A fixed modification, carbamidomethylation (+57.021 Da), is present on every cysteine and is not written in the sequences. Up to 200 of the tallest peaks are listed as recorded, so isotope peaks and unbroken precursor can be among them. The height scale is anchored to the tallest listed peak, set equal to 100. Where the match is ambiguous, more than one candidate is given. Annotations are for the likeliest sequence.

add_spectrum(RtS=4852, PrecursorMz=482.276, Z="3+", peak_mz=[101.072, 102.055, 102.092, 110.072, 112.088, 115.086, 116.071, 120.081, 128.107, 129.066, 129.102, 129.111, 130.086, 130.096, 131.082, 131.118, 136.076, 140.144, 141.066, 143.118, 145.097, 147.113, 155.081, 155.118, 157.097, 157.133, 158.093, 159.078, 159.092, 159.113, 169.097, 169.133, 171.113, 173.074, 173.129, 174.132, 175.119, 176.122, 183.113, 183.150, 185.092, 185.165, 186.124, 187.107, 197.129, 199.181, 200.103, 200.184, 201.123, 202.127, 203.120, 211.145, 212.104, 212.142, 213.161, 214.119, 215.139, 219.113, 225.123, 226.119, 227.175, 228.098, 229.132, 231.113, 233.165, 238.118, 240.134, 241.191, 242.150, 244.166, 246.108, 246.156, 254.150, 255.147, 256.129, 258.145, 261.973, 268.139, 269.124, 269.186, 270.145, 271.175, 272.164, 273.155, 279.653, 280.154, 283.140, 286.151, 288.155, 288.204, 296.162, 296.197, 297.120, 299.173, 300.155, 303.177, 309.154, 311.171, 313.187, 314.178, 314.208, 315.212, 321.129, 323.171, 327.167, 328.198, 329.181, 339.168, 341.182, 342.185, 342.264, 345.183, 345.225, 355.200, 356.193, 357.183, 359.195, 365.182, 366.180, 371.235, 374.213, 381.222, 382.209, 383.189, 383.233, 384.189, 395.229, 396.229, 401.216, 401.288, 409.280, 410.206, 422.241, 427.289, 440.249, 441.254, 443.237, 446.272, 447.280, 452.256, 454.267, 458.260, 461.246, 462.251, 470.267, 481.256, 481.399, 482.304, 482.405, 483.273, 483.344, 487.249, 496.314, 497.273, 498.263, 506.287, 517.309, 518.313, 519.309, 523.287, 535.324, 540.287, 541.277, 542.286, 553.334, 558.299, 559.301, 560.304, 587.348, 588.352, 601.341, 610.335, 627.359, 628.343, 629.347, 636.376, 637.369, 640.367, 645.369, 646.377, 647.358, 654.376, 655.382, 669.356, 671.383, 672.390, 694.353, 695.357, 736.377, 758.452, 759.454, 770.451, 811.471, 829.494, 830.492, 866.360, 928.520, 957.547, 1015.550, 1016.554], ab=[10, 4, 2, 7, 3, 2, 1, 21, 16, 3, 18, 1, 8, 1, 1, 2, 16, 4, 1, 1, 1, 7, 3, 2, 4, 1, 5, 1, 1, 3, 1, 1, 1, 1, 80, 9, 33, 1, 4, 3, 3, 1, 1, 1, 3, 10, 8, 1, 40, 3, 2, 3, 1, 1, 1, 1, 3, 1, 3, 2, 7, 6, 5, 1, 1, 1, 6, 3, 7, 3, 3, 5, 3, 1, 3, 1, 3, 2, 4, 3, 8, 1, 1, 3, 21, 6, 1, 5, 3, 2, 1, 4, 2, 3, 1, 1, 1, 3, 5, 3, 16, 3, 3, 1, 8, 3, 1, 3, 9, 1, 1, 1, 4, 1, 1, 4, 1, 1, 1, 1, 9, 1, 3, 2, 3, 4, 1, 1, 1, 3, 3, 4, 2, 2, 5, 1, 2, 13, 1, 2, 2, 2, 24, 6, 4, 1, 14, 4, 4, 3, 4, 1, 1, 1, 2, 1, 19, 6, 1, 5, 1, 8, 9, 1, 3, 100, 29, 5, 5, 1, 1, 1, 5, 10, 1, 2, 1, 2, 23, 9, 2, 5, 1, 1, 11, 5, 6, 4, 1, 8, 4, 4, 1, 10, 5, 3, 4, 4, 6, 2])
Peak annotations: immonium Q 101.072, immonium R-17 112.088, y1-17 158.093, a2 173.129, a2 M+1 174.132, y1 175.119, y1 M+1 176.122, b2-18 183.113, b2 201.123, b2 M+1 202.127, y2-17 229.132, y2 246.156, b3-18 270.145, b3 288.155, internal-SLQ-18 311.171, internal-LQA 313.187, y3-17 328.198, internal-SLQ 329.181, y3 345.225, y4 446.272, y4 M+1 447.280, y5 517.309, y5 M+1 518.313, y6-18 627.359, y6-17 628.343, y6-17 M+1 629.347, y6 645.369, y6 M+1 646.377, b7-18 669.356, y7 758.452, y7 M+1 759.454, y8 829.494, y8 M+1 830.492, y9 957.547
Leading candidate: SLSSLQALQATVAR
P(correct): 0.99
PTMs: none | Elemental formula: C61H109N19O21 | Explained intensity: 33% | Protein match: Ubiquitin-associated and SH3 domain-containing protein A (UBASH3A, P57075) | Protein positions: 382-395
Probably mixed in: SIILSGTVLPSAQR (3+), giving y2 303.177, b3 314.208, y3 374.213, b4 427.289, y4 461.246, y5 558.299, y6 671.383, b7 672.390, y7 770.451, y9 928.520, y10 1015.550

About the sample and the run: The sample was taken from Homo sapiens. Sample details: material: purified centrosomes; extract: centrosome fraction; method: nanoLC-MS/MS, Q Exactive. Proteins were proteolysed with trypsin. Fragmentation = HCD.